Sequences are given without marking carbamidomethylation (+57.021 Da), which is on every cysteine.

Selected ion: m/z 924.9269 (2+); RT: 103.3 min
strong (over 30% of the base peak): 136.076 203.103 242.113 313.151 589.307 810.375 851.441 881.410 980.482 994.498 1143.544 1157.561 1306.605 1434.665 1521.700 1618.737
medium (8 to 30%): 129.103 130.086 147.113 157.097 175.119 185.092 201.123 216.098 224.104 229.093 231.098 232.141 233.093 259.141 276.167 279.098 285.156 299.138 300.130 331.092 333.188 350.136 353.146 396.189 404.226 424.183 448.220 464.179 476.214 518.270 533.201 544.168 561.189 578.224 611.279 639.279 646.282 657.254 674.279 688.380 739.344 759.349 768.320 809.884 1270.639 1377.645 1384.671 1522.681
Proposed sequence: TEPSGAYYEYVANATGR (very strong)
Formula: C81H117N21O29; Calculated mass: 1847.8326 Da; Intensity explained: 57%; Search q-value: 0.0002; Species: Caenorhabditis elegans; Stretches of unproven order: T1-E2
Marked peaks: imm(Y) at 136.076, int PS-CO at 157.097, y1 at 175.119, int PS at 185.092, a2 at 203.103, int SGA at 216.098, int PSG-H2O at 224.104, b2 at 231.098, y2 at 232.141, int PSG at 242.113, int VAN at 285.156, int PSGA at 313.151, y3 at 333.188, y4 at 404.226, int YVAN at 448.220, int PSGAY at 476.214, y5 at 518.270, y6 at 589.307, int PSGAYY at 639.279, y7 at 688.380, y15 2+ at 809.884, y8 at 851.441, y9 at 980.482, y10 at 1143.544, y11 at 1306.605, y12 at 1377.645, y13 at 1434.665, y14 at 1521.700

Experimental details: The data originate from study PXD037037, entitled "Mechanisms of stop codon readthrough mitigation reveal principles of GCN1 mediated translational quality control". Species in the dataset: Caenorhabditis elegans and Homo sapiens. Proteolytic enzyme: trypsin. Note that the data were acquired on Q Exactive HF with HCD fragmentation.